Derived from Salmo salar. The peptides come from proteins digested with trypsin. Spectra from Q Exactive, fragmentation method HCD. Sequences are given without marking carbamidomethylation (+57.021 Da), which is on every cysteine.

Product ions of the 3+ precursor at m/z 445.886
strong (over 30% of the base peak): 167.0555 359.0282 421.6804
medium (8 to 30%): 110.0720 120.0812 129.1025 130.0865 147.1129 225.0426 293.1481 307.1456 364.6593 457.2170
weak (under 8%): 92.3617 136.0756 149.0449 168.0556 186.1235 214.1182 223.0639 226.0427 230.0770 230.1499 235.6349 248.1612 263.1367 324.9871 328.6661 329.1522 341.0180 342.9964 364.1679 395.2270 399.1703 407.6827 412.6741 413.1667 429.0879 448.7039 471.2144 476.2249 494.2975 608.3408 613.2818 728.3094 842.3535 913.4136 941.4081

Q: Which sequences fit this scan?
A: DGRFHDNVFTK
Confidence: 99%
Other candidates: none in contention

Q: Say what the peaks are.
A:
- b7^2, 421.6804
- immonium F, 120.0812
- y1-H2O, 129.1025
- y1-NH3, 130.0865
- b6^2, 364.6593
- y1, 147.1129
- immonium H, 110.0720
- b5^2, 307.1456
- b8^2, 471.2144
- y2, 248.1612
- b6, 728.3094
- y3, 395.2270
- b5, 613.2818
- b7, 842.3535
- b7-NH3^2, 413.1667
- b4, 476.2249
- y2-H2O, 230.1499
- y5, 608.3408
- b7-H2O^2, 412.6741
- y4, 494.2975

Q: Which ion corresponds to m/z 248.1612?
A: mz=248.1612; ion=y2; description=the last 2 residues (TK), charge 1+